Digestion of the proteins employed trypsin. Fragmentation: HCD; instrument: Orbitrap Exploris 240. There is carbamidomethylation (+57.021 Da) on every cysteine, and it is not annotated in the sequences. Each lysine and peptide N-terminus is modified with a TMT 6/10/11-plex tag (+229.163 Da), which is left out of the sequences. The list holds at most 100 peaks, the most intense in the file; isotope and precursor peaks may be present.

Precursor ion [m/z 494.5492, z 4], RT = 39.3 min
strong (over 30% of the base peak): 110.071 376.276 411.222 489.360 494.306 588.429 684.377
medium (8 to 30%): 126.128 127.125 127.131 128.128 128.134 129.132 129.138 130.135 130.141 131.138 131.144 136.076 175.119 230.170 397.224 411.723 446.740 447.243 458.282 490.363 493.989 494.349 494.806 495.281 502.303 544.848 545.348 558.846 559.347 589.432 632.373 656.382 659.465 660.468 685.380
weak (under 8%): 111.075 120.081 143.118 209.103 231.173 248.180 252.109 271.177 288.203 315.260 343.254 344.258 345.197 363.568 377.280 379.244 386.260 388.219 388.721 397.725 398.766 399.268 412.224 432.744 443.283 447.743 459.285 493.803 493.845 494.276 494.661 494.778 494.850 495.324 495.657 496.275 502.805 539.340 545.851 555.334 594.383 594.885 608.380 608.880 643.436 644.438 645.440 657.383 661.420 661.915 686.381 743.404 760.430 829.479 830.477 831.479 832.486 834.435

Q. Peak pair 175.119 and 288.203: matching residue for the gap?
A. Gap 113.084: leucine or isoleucine (L/I), residue mass 113.084.

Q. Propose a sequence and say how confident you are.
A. VGGHLRPGIVQSGSIIR (prob. 99%)

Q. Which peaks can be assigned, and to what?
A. 175.119 y1, 288.203 y2, 632.373 y6, 760.430 y7, 386.260 b2, 443.283 b3, 502.303 b8^2+, 558.846 b9^2+, 608.380 b10^2+, 271.177 y2-17, 743.404 y7-17, 252.109 GGH internal, 110.071 imm H, 230.170 tag ion, 126.128 reporter, 127.125 reporter, 127.131 reporter, 128.128 reporter, 128.134 reporter, 129.132 reporter, 129.138 reporter, 130.135 reporter, 130.141 reporter, 131.138 reporter, 131.144 reporter, 111.075 imm H iso1, 231.173 tag ion iso1, 502.805 b8^2+ iso1, 559.347 b9^2+ iso1, 608.880 b10^2+ iso1
Further peaks fit a co-eluting peptide: DLPEHAVLK/3 at m/z 493.97, with 376.276 y1, 458.282 b2, 489.360 y2, 555.334 b3, 588.429 y3, 659.465 y4, 684.377 b4